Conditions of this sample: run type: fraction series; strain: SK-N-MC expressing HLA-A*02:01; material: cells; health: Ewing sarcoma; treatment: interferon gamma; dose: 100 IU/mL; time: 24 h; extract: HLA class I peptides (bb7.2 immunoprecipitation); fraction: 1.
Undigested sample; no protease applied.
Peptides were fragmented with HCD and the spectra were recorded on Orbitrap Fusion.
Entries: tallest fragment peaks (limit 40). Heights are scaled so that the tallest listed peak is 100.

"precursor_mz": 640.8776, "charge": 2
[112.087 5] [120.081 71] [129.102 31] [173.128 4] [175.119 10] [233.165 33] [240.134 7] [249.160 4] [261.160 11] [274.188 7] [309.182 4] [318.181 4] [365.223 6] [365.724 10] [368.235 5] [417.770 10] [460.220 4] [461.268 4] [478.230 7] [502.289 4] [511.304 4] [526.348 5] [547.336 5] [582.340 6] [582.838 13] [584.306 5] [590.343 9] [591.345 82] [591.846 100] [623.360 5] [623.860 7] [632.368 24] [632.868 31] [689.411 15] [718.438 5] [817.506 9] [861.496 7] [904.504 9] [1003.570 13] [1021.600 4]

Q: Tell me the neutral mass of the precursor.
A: M = (m/z − 1.00728) × 2 = 1279.741 Da.

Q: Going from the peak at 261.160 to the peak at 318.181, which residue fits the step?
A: The peaks are 57.021 apart, matching glycine (G) with residue mass 57.021.

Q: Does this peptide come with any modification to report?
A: No modifications to list.

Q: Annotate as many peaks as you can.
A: 274.188 y2; 417.770 y6(2+); 261.160 b2; 318.181 b3; 582.340 b9(2+); 526.348 y4-NH3; 689.411 y5-NH3; 817.506 y6-NH3; 1003.570 y8-NH3; 502.289 y8-NH3(2+); 233.165 a2; 632.368 precursor-NH3(2+); 478.230 internal GEKY; 112.087 immonium R-NH3; 120.081 immonium F; 632.868 precursor-NH3(2+) isotope

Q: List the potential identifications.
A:
- FLGEKYIRRV [99%]

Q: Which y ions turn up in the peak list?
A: y2 and y6.

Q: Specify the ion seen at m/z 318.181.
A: m/z 318.181 is labelled b3, which refers to the first 3 residues (FLG), charge 1+.

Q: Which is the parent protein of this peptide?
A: Large ribosomal subunit protein uL6 (RPL9, P32969), residues 117 to 126.

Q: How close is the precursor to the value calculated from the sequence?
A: Theory gives m/z 640.8773; the error is then +0.4 ppm.